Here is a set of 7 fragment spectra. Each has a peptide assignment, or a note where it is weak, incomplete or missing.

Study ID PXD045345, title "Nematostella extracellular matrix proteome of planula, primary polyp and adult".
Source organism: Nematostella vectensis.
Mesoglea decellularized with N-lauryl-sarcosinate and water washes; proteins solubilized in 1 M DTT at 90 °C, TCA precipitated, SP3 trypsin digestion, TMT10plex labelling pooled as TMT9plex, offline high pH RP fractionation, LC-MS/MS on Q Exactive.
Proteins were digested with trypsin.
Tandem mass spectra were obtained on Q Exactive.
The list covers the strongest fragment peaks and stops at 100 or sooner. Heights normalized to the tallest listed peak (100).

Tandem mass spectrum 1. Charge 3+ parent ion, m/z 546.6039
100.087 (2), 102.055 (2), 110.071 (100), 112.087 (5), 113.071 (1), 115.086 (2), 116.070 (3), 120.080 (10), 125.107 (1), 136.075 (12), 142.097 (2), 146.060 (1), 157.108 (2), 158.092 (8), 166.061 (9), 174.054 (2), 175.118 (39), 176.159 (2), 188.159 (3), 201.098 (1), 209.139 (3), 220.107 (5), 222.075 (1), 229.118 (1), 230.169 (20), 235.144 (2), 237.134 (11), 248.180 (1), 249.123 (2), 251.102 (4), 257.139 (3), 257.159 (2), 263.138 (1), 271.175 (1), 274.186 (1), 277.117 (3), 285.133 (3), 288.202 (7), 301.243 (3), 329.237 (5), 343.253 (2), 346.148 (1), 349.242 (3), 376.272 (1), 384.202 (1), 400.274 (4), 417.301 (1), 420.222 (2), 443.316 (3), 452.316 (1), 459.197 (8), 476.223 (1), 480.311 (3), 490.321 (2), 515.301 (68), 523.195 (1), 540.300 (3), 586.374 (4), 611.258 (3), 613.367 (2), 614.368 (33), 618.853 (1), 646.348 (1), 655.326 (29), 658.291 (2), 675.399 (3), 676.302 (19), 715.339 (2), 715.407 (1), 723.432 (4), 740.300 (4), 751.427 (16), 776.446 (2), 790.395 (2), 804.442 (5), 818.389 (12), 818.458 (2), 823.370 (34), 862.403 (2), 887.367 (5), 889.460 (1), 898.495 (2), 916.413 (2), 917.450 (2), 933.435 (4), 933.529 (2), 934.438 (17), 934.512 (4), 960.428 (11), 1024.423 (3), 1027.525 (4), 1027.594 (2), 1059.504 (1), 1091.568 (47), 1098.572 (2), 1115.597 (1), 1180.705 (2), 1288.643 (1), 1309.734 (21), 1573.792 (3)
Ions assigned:
- 110.071: imm. H
- 515.301: b3
- 175.118: y1
- 823.370: y6-CH4SO
- 614.368: b4
- 230.169: cleaved tag
- 676.302: y5-CH4SO
- 751.427: b5
- 237.134: VH internal
- 960.428: y7-CH4SO
- 120.080: imm. F
- 158.092: y1-NH3
- 887.367: y6
- 329.237: b1
- 112.087: imm. R-NH3
- 400.274: b2
- 723.432: a5
- 586.374: a4
- 740.300: y5
- 209.139: VH-CO internal
- 1024.423: y7
- 301.243: a1
- 285.133: HF internal
- 257.139: HF-CO internal
- 611.258: y4
- 277.117: FE internal
- 157.108: y1-H2O
- 1098.572: b8
- 102.055: imm. E
- 898.495: b6
- 249.123: FE-CO internal
- 384.202: VHF internal
- 523.195: y3-NH3
- 476.223: y3-CH4SO
ID: (+229.16)-VADVHFEAW(+31.99)M(+15.99)R
How sure: 90%
Not ruled out: nothing close
Modifications: a TMT 6/10/11-plex tag on the N-terminus, dioxidation on W9 and oxidation on M10; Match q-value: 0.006; Species: Nematostella vectensis; Order not shown by the fragments: W9-M10

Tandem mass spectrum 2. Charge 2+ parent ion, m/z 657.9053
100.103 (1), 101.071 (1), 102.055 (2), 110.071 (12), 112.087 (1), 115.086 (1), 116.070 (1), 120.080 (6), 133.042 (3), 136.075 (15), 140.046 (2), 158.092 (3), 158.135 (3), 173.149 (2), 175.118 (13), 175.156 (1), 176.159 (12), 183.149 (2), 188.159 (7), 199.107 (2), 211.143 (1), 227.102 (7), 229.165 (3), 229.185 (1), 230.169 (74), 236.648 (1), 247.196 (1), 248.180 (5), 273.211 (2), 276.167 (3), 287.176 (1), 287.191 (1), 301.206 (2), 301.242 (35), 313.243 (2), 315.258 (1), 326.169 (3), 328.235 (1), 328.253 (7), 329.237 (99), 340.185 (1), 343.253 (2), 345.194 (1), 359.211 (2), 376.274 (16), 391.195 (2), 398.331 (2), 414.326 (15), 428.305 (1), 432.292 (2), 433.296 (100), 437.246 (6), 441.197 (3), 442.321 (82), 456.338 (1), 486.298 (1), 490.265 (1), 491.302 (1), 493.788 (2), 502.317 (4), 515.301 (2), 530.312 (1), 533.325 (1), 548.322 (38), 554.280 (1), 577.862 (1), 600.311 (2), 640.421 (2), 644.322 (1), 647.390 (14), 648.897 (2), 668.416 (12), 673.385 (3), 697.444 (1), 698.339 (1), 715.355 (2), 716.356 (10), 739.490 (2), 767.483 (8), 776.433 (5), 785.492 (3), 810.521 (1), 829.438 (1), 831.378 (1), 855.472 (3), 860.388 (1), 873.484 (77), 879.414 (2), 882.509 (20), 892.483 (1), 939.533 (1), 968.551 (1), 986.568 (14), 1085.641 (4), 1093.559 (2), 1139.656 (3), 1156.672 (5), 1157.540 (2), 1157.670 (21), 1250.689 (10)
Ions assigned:
- 433.296: y2
- 329.237: b1
- 442.321: b2
- 873.484: y6
- 230.169: cleaved tag
- 548.322: y3
- 301.242: a1
- 882.509: b6
- 376.274: y1
- 414.326: a2
- 986.568: y7
- 647.390: y4
- 668.416: b4
- 767.483: b5
- 227.102: PE internal
- 437.246: y6²⁺
- 776.433: y5
- 855.472: y6-H2O
- 441.197: PEVN(+0.98) internal
- 326.169: PEV internal
- 199.107: PE-CO internal
- 739.490: a5
- 493.788: y7²⁺
- 648.897: p-H2O²⁺
- 102.055: imm. E
- 640.421: a4
- 183.149: IP-CO internal
- 968.551: y7-H2O
- 211.143: IP internal
- 340.185: IPE internal
- 530.312: y3-H2O
- 939.533: b7
ID: (+229.16)-VIPEVN(+0.98)GK(+229.16)
How sure: 99%
Not ruled out: nothing close
Modifications: a TMT 6/10/11-plex tag on the N-terminus, deamidation on N6 and a TMT 6/10/11-plex tag on K8; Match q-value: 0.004; Species: Nematostella vectensis; Order not shown by the fragments: none

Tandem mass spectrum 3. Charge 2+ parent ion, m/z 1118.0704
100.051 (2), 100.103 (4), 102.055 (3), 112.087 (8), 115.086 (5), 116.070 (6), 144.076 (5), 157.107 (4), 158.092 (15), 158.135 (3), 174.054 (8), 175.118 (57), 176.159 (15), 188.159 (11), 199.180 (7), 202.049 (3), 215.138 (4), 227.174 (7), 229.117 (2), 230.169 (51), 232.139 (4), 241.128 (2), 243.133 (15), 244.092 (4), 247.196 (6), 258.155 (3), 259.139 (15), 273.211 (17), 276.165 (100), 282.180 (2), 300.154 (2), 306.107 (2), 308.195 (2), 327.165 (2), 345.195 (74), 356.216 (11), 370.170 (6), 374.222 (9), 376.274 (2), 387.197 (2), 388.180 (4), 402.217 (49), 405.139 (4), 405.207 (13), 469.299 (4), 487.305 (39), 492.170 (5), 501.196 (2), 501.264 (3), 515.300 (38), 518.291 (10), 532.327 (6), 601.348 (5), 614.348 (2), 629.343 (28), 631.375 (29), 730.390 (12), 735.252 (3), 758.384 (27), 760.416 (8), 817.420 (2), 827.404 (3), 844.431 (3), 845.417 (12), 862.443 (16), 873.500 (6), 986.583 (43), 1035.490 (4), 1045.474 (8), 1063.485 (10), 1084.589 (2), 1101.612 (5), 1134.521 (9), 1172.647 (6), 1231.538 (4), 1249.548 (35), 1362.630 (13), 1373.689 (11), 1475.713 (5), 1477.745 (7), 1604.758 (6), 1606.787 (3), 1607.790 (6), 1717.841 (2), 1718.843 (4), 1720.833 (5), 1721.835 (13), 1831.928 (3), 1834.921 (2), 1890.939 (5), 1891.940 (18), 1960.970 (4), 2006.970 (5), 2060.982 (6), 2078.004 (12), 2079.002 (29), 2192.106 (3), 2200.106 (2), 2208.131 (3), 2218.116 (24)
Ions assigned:
- 276.165: y2
- 345.195: b1
- 175.118: y1
- 230.169: cleaved tag
- 402.217: b2
- 986.583: y8
- 487.305: a3
- 515.300: b3
- 1249.548: b9
- 631.375: y5
- 629.343: b4
- 758.384: b5
- 158.092: y1-NH3
- 243.133: LE internal
- 259.139: y2-NH3
- 405.207: y3
- 1362.630: b10
- 845.417: b6
- 730.390: a5
- 356.216: LLE internal
- 1373.689: y11-NH3
- 518.291: y4
- 1063.485: b7
- 374.222: a2
- 1134.521: b8
- 760.416: y6
- 112.087: imm. R-NH3
- 1045.474: b7-H2O
- 227.174: LL internal
- 199.180: LL-CO internal
- 1477.745: y12
- 873.500: y7
- 1172.647: y10
- 1604.758: b12
- 492.170: SW(+31.99)AD internal
- 601.348: a4
- 1475.713: b11
- 1101.612: y9
- 1890.939: y16
- 1720.833: y14
- 1718.843: b13 iso1
- 215.138: LE-CO internal
- 469.299: LLEL internal
- 157.107: y1-H2O
- 388.180: y3-NH3
- 1231.538: b9-H2O
- 405.139: W(+31.99)AD internal
- 244.092: NE internal
- 1035.490: a7
- 1606.787: y13
- 501.264: y4-NH3
- 827.404: b6-H2O
- 258.155: y2-H2O
- 102.055: imm. E
- 1717.841: b13
- 229.117: DL internal
- 387.197: y3-H2O
- 306.107: SW(+31.99) internal
- 817.420: a6
- 300.154: ADL internal
- 1084.589: y9-NH3
- 614.348: y5-NH3
ID: (+229.16)-DGINESW(+31.99)ADLLELIETR
How sure: 90%
Not ruled out: nothing close
Modifications: a TMT 6/10/11-plex tag on the N-terminus and dioxidation on W7; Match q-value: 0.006; Species: Nematostella vectensis; Order not shown by the fragments: none

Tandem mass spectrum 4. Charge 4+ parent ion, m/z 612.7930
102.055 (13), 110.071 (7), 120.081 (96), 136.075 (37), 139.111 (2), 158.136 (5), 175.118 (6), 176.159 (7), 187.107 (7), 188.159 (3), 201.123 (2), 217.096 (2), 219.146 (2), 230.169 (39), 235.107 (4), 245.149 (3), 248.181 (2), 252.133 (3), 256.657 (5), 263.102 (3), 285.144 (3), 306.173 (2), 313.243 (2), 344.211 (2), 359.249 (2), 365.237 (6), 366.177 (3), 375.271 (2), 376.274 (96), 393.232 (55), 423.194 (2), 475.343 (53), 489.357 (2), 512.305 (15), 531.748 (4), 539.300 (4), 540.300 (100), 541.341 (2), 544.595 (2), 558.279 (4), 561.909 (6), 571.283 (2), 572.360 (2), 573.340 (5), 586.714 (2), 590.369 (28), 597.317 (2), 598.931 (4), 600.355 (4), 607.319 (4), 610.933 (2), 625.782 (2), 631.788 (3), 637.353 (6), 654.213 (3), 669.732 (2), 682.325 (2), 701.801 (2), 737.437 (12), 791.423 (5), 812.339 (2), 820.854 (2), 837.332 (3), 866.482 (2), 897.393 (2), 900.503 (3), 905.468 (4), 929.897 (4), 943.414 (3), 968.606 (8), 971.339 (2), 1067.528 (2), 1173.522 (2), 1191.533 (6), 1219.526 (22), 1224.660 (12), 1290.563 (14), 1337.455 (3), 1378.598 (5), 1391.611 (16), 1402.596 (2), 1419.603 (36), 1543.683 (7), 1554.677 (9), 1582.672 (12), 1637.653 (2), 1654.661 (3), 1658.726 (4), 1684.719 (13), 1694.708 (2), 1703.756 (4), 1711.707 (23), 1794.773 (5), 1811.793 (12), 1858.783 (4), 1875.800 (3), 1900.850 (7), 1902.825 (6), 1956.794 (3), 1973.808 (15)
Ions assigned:
- 540.300: b2
- 376.274: y1
- 120.081: imm. F
- 393.232: b1
- 475.343: y2
- 230.169: cleaved tag
- 136.075: imm. Y
- 1419.603: b10
- 590.369: y3
- 1711.707: b12
- 1219.526: b8
- 1391.611: a10
- 512.305: a2
- 1973.808: b14
- 1290.563: b9
- 102.055: imm. E
- 1582.672: b11
- 1811.793: y13
- 737.437: y4
- 1554.677: a11
- 1543.683: y10
- 365.237: a1
- 1191.533: a8
- 637.353: b3
- 573.340: y3-NH3
- 791.423: b5
- 1378.598: y9-H2O
- 1794.773: y13-NH3
- 1858.783: b13
- 905.468: b6
- 235.107: FD-CO internal
- 366.177: PPGN internal
- 1956.794: b14-NH3
- 263.102: FD internal
- 654.213: PGNFE(+37.95)A internal
- 252.133: PPG internal
- 820.854: y11-NH3²⁺
- 571.283: y7-NH3²⁺
- 572.360: y3-H2O
- 866.482: y5
- 359.249: y1-NH3
- 897.393: y13-H2O²⁺
ID: (+229.16)-YFPPGNFEAEYEFDVK(+229.16) + a calcium ion in place of two protons (+37.947 Da) (site open)
How sure: 90%
Not ruled out: nothing close
Species: Nematostella vectensis

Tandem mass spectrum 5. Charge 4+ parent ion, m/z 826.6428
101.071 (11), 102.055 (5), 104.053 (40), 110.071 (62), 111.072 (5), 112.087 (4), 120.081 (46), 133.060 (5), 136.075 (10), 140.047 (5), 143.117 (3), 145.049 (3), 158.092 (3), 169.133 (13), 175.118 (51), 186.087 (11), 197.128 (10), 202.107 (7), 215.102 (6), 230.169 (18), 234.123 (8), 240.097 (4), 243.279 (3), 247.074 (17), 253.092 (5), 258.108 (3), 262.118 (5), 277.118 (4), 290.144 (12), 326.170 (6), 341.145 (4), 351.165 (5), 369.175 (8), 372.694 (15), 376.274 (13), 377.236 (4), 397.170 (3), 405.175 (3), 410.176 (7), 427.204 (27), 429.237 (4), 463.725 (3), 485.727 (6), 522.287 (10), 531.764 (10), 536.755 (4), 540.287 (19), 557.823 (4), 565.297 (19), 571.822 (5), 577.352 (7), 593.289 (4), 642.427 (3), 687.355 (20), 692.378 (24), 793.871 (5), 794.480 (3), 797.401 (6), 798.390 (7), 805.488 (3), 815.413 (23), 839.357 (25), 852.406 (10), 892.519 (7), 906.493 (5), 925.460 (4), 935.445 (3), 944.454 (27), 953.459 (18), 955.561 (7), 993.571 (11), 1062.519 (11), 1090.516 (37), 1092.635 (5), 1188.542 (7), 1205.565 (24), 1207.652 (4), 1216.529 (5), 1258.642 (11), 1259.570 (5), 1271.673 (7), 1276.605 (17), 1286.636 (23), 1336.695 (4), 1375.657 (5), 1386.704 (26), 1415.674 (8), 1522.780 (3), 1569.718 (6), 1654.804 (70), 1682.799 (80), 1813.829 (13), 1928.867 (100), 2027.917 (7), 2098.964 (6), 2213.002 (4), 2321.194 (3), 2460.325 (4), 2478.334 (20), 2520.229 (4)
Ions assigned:
- 1928.867: b15
- 1682.799: b13
- 1654.804: a13
- 110.071: imm. H
- 175.118: y1
- 120.081: imm. F
- 104.053: imm. M
- 1090.516: b7
- 427.204: y3
- 944.454: y7
- 1205.565: y9
- 692.378: b4
- 815.413: y6
- 1286.636: b9
- 687.355: y5
- 540.287: y4
- 953.459: b6
- 230.169: cleaved tag
- 1276.605: y10
- 247.074: MD internal
- 1813.829: b14
- 169.133: PV-CO internal
- 290.144: y2
- 101.071: imm. Q
- 186.087: AN internal
- 1062.519: a7
- 1258.642: a9
- 197.128: PV internal
- 852.406: b5
- 234.123: NF-CO internal
- 1415.674: b10
- 1188.542: y9-NH3
- 798.390: y6-NH3
- 410.176: y3-NH3
- 2027.917: b16
- 577.352: b3
- 797.401: y6-H2O
- 215.102: VD internal
- 326.170: PVE internal
- 2098.964: b17
- 1569.718: b12
- 102.055: imm. E
- 1259.570: y10-NH3
- 253.092: HD internal
- 1375.657: y11
- 262.118: NF internal
- 112.087: imm. R-NH3
- 2213.002: b18
- 377.236: b1
- 925.460: a6
- 536.755: b7-H2O²⁺
- 277.118: FE internal
- 240.097: EQ-H2O internal
- 593.289: PVED(-18.01)GI internal
- 463.725: y7-H2O²⁺
- 405.175: FEQ internal
- 258.108: EQ internal
- 935.445: b6-H2O
- 158.092: y1-NH3
- 397.170: ED(-18.01)GI internal
ID: (+229.16)-FTVDC(+57.02)THPVED(-18.01)GIMDVANFEQFLHDR
How sure: 75%
Not ruled out: (+229.16)-FTVDC(+57.02)THPVEDGIMD(-18.01)VANFEQFLHDR (prob. 5%); (+229.16)-FTVDC(+57.02)THPVE(-18.01)DGIMDVANFEQFLHDR (prob. 5%)
Species: Nematostella vectensis

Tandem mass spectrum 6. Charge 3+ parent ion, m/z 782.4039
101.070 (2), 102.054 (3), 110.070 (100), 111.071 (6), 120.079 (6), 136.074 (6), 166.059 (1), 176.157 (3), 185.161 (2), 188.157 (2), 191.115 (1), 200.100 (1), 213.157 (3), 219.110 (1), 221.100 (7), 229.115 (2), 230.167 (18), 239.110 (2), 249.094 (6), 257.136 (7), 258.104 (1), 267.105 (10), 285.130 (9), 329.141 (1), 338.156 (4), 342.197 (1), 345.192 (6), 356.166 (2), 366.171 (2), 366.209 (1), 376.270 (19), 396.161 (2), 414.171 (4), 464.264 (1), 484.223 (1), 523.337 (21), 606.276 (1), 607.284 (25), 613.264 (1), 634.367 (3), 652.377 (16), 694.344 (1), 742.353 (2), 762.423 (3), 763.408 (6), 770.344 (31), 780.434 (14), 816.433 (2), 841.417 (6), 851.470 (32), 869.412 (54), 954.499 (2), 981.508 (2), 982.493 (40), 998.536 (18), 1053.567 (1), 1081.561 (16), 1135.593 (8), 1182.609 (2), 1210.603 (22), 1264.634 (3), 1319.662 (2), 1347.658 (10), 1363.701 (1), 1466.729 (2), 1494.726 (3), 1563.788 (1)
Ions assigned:
- 110.070: imm. H
- 869.412: b5
- 982.493: b6
- 851.470: y5
- 770.344: b4
- 607.284: b3
- 1210.603: b8
- 523.337: y2
- 376.270: y1
- 230.167: cleaved tag
- 998.536: y6
- 1081.561: b7
- 652.377: y3
- 780.434: y4
- 267.105: EH internal
- 1347.658: b9
- 285.130: HF internal
- 1135.593: y7
- 257.136: HF-CO internal
- 763.408: y4-NH3
- 120.079: imm. F
- 111.071: imm. H iso1
- 249.094: EH-H2O internal
- 136.074: imm. Y
- 841.417: a5
- 345.192: b1
- 414.171: EHF internal
- 762.423: y4-H2O
- 1264.634: y8
- 213.157: VL internal
- 634.367: y3-H2O
- 102.054: imm. E
- 1494.726: b10
- 1466.729: a10
- 1319.662: a9
- 239.110: EH-CO internal
- 366.171: VEH internal
- 185.161: VL-CO internal
- 229.115: VE internal
- 954.499: a6
- 742.353: a4
- 981.508: y6-NH3
- 396.161: EHF-H2O internal
- 101.070: imm. Q
- 1182.609: a8
- 356.166: HFA internal
- 200.100: AQ internal
- 484.223: HFAQ internal
- 258.104: QE internal
- 464.264: a2
- 1363.701: y9
- 342.197: LVE internal
- 219.110: FA internal
- 329.141: AQE internal
- 1053.567: a7
- 191.115: FA-CO internal
ID: (+229.16)-DFDYVLVEHFAQEFK(+229.16)
How sure: 90%
Not ruled out: nothing close
Modifications: a TMT 6/10/11-plex tag on the N-terminus and a TMT 6/10/11-plex tag on K15; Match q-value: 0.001; Species: Nematostella vectensis; Order not shown by the fragments: F2-D3

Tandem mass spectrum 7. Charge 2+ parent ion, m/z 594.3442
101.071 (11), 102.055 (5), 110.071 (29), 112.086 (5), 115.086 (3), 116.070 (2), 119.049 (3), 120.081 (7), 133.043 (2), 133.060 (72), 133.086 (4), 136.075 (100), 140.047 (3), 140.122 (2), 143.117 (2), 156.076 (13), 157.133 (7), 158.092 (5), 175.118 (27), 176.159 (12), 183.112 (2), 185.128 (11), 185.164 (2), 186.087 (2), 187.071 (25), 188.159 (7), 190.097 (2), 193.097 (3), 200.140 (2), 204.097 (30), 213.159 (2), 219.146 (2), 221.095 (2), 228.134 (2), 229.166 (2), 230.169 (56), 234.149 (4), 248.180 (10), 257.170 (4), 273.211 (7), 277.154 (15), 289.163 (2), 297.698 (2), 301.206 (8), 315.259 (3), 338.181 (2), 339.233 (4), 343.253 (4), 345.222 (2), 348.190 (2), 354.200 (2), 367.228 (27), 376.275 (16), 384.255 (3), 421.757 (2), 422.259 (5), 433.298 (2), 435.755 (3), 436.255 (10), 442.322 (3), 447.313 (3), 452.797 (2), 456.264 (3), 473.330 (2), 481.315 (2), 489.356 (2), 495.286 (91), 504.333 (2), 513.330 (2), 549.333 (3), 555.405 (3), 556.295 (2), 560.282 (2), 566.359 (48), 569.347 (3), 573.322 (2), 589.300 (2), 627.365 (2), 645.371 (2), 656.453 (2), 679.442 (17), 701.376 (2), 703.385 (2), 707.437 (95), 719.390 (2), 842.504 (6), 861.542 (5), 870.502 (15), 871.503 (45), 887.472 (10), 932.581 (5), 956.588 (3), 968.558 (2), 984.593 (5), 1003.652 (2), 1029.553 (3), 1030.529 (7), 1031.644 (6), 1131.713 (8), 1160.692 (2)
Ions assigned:
- 136.075: imm. Y
- 707.437: b4
- 495.286: b2
- 133.060: y1
- 230.169: cleaved tag
- 566.359: a3
- 871.503: b5 iso1
- 204.097: y2
- 110.071: imm. H
- 367.228: b1
- 187.071: y2-NH3
- 679.442: a4
- 277.154: IY internal
- 870.502: b5
- 101.071: imm. Q
- 185.128: LA internal
- 436.255: b5²⁺ iso1
- 157.133: LA-CO internal
- 842.504: a5
- 339.233: a1
- 435.755: b5²⁺
- 228.134: QV internal
- 186.087: y2-H2O
- 213.159: VI internal
- 200.140: QV-CO internal
- 348.190: YLA internal
- 185.164: VI-CO internal
ID: (+229.16)-HQVIYLAN at M+1
How sure: 95%
Not ruled out: nothing close
Modifications: a TMT 6/10/11-plex tag on the N-terminus; Species: Nematostella vectensis; Order not shown by the fragments: V3-I4